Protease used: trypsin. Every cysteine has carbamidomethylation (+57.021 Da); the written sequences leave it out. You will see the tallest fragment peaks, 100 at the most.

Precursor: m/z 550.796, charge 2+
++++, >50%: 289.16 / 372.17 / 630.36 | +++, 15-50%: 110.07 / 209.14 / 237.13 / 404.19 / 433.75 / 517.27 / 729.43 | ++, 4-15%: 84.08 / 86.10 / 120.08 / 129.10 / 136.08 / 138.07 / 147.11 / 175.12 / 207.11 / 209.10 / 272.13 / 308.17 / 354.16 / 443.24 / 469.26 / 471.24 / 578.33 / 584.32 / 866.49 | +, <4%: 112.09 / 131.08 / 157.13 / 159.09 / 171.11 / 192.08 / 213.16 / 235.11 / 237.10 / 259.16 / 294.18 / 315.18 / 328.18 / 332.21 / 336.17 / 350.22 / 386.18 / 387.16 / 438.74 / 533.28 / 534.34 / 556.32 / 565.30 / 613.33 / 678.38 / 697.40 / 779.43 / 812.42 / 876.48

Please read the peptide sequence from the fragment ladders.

For the precursor at m/z 550.796 in charge state 2+, the neutral mass is 1099.577 Da.

Series: y; read from: C-terminus; start: water plus a proton (19.018):
y1 175.12: +156.10 = R
y2 289.16: +114.04 = N
y3 404.19: +115.03 = a mass that would fit D
y4 517.27: +113.08 = L/I
y5 630.36: +113.09 = L/I
y6 729.43: +99.07 = V
y7 866.49: +137.06 = H
Spacing between the final y ion and MH+: 234.09 = a gap (could be A + Y, or F + S, or H + P, in either order)

b ladder, read from the N-terminal end, beginning with a proton (1.007):
b2 235.11: +234.10 = a gap (could be A + Y, or F + S, or H + P, in either order)
b3 372.17: +137.06 = H
b4 471.24: +99.07 = V
b5 584.32: +113.08 = L/I
b6 697.40: +113.08 = L/I
b7 812.42: +115.02 = a mass that would fit D
Interval from the last b ion to the full peptide (MH+ less H2O): 270.15 = a gap (could be N + R, in either order)

From these steps alone: [234.10]HVLL[115.02]NR. Any L could be I.

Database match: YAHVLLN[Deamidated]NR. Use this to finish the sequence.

The gap of 234.10 is YA, calculated 234.100.
The gap of 115.02 is N[Deamidated], calculated 115.027.
The peptide's calculated mass is 1099.577 Da.

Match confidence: very high, 99%
Annotation:
- imm L/I, 86.10
- imm H, 110.07
- imm R-NH3, 112.09
- imm Y, 136.08
- y1, 175.12
- a2, 207.11
- internal AH, 209.10
- internal HV-CO, 209.14
- internal VL, 213.16
- b2, 235.11
- internal HV, 237.13
- y2-NH3, 272.13
- y2, 289.16
- internal AHV, 308.17
- internal HVL, 350.22
- b3-H2O, 354.16
- b3, 372.17
- y3-H2O, 386.18
- y3-NH3, 387.16
- y3, 404.19
- y7(2+), 433.75
- a4, 443.24
- y8(2+), 469.26
- b4, 471.24
- y4, 517.27
- a5, 556.32
- b5, 584.32
- y5-NH3, 613.33
- y5, 630.36
- b6, 697.40
- y6, 729.43
- b7, 812.42
- y7, 866.49